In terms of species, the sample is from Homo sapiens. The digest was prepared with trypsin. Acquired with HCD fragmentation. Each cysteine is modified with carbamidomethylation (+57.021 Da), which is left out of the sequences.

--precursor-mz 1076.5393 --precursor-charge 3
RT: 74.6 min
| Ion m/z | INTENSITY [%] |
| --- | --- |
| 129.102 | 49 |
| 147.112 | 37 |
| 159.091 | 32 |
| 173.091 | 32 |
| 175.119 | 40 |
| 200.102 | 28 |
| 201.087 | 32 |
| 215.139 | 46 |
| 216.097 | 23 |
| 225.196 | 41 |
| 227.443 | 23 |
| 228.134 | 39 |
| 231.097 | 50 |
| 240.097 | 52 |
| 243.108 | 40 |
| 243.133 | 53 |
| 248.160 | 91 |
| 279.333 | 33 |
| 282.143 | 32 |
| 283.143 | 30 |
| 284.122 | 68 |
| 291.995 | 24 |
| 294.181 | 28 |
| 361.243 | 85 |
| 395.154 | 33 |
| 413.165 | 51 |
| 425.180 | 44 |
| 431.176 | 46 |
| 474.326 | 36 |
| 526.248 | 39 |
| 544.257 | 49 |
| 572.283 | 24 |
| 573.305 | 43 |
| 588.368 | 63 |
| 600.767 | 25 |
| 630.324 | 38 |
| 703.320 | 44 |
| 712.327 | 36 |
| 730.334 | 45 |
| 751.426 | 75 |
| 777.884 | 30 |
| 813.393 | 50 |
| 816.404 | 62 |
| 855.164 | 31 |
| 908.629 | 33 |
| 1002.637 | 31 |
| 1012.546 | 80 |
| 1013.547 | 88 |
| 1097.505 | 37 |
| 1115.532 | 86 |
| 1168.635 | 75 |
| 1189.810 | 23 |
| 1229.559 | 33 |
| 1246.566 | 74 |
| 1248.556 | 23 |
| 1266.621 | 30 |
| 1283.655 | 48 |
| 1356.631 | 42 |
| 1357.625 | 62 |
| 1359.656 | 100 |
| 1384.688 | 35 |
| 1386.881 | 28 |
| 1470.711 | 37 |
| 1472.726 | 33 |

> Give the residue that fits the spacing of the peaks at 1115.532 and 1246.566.
It works out to 131.034, which fits methionine (M) (residue mass 131.040).

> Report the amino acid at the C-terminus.
Lysine (K).

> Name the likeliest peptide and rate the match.
EATELWGKAEMIIEQNTDGVNFYNILTK [0.99]

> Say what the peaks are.
b12 (1359.656); y2 (248.160); y8 iso1 (1013.547); b10 (1115.532); y3 (361.243); y8 (1012.546); y6 (751.426); y10 (1168.635); b11 (1246.566); b3-H2O (284.122); y5 (588.368); EL internal (243.133); b4-H2O (413.165); TE internal (231.097); y1-H2O (129.102); b5 (544.257); y11 (1283.655); LT internal (215.139); b4 (431.176); b6 (730.334); NFY internal (425.180); QN internal (243.108); NI internal (228.134); b5-H2O (526.248); y1 (147.112); b10-H2O (1097.505); b6-H2O (712.327); y4 (474.326); y12 (1384.688); b11-NH3 (1229.559); b13 (1472.726); imm. W (159.091); a2 (173.091); b2 (201.087); y11-NH3 (1266.621); NT internal (216.097)